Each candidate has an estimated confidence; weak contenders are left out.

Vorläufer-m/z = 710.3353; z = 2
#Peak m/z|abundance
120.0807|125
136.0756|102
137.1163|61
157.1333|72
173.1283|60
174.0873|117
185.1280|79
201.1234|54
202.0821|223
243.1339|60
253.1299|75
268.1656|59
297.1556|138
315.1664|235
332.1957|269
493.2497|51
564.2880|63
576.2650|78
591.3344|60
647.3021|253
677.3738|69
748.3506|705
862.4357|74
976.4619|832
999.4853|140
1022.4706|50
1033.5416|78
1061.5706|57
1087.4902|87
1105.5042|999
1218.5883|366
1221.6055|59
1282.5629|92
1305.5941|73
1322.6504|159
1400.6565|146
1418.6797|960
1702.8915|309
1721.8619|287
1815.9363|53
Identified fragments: 120.08 = Imm-F; 173.13 = internal-SL-CO; 174.09 = a2; 185.13 = y1; 201.12 = internal-SL; 202.08 = b2; 243.13 = internal-LE; 297.16 = b3-H2O; 315.17 = b3; 332.20 = y2; 576.27 = y4; 647.30 = y5; 748.35 = y6; 976.46 = y8; 1087.49 = y9-H2O; 1105.50 = y9; 1218.59 = y10
Top candidate: NSLEDLTAEDFR[Label:13C(6)15N(4)]
Confidence: secure, 99%
Not ruled out: nothing close
Chemical formula: C53[13C]6H92N12[15N]4O24 | Monoisotopic mass: 1418.6553 Da | Intensity explained: 60% | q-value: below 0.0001 | Source protein: E3 ubiquitin-protein ligase UBR5 (UBR5, O95071) | Measured neutral mass: 1418.656 Da | Residues whose order the peaks leave open: N1-S2, D5-L6, E9-D10

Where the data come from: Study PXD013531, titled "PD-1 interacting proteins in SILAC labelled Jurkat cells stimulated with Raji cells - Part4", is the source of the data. Species of origin: Homo sapiens. Recorded for this sample: strain: Jurkat T cells with heavy-labelled Raji B cells; material: PD-1-OST affinity-purified complexes from cell lysate; extract: Strep-Tactin affinity purification. Proteolytic enzyme: trypsin. The instrument was Orbitrap Fusion Lumos. Processing: isotope clusters collapsed and converted to charge 1; other peaks left as measured.